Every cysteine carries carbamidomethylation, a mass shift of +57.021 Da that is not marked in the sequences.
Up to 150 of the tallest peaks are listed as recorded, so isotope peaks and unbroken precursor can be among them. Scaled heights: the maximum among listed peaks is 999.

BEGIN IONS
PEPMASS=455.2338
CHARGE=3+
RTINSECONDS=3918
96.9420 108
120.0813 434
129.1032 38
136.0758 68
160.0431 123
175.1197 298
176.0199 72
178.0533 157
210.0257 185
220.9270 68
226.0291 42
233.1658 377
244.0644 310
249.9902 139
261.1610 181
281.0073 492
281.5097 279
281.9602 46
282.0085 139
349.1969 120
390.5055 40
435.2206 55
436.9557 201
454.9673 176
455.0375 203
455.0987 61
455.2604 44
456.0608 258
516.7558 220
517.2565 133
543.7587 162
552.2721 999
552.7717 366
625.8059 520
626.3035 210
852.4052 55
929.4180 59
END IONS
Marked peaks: 175.1197 -> y1 +R | 349.1969 -> y5²⁺ | 435.2206 -> y7²⁺ +GD | 516.7558 -> y8²⁺ +Y | 625.8059 -> y10²⁺ +FA | 261.1610 -> b2 +IF | 852.4052 -> y7-NH3 | 543.7587 -> y9-NH3²⁺ | 233.1658 -> a2 | 120.0813 -> Imm-F | 136.0758 -> Imm-Y | 517.2565 -> y8²⁺ 13C | 626.3035 -> y10²⁺ 13C
Putative IDs: {"IFAYGDTQRHR": "98%"}
Mods: none | Monoisotopic mass: 1362.6793 Da | Error: +0.2 ppm | Matched intensity: 38% | Cleavages seen: 6 of 10 | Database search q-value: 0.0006

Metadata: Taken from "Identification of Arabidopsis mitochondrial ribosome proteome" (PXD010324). The biological source of the sample is Arabidopsis thaliana. Experimental condition: material: purified mitochondria from flowers; dose: 100 mM KCl. The digest was prepared with trypsin. Instrument = Q Exactive.